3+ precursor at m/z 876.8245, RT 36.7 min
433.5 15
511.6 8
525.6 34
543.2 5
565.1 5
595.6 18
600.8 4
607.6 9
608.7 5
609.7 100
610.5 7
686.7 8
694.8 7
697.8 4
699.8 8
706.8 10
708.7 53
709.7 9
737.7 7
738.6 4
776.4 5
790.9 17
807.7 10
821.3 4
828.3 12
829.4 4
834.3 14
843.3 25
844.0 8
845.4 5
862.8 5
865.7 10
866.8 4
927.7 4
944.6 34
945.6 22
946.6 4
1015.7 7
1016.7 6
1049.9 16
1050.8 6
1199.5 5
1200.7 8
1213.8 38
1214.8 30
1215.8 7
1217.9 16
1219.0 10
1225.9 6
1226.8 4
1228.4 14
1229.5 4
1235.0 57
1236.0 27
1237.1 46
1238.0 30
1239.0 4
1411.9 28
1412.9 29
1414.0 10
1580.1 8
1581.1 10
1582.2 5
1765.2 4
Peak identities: 776.4 -> y7 | 944.6 -> y9 +PA | 1015.7 -> y10 +A | 1213.8 -> y12 +PT | 607.6 -> y12²⁺ | 1411.9 -> y14 +PT | 706.8 -> y14²⁺ | 1580.1 -> y16 +PA | 790.9 -> y16²⁺ | 737.7 -> b1 +[TMTpro]-K[TMTpro] | 865.7 -> b2 +Q | 433.5 -> b2²⁺ | 1049.9 -> b4 +PS | 525.6 -> b4²⁺ | 1217.9 -> b6 +PA | 609.7 -> b6²⁺ | 708.7 -> b8²⁺ +PT | 807.7 -> b10²⁺ +PT | 843.3 -> b11²⁺ +A | 1765.2 -> b12-NH3 | 834.3 -> y17²⁺ or b11-H2O²⁺ | 738.6 -> b1 iso1 | 866.8 -> b2 iso1 | 945.6 -> y9 iso1 | 1016.7 -> y10 iso1 | 1050.8 -> b4 iso1 | 1214.8 -> y12 iso1 | 1219.0 -> b6 iso1 | 1412.9 -> y14 iso1
Interpretation: [TMTpro]-K[TMTpro]QPSPAPTPTAPAGAAC[Carbamidomethyl]LER - good, 90%
Modified residues: a TMTpro tag on the N-terminus, a TMTpro tag on K1 and carbamidomethylation on C17
Theoretical neutral mass: 2627.4351 Da
Species: Homo sapiens
Measured neutral mass: 2627.452 Da
Residues the ladder does not order: P3-S4, P5-A6, P7-T8, P9-T10, P12-A13, G14-R20

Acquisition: Sample: Homo sapiens. The study maps protein targets of stereochemically defined, alkyne-tagged tryptoline acrylamide electrophiles (stereoprobes) in human cancer cells. It combines protein-directed and cysteine-directed activity-based protein profiling of compound-treated cells. Each run appears to combine several compound treatments in one multiplexed sample. Proteins were cut into peptides with trypsin. For these spectra the fragmentation method was CID. MS2 resolution: low (0.5 m/z tolerance).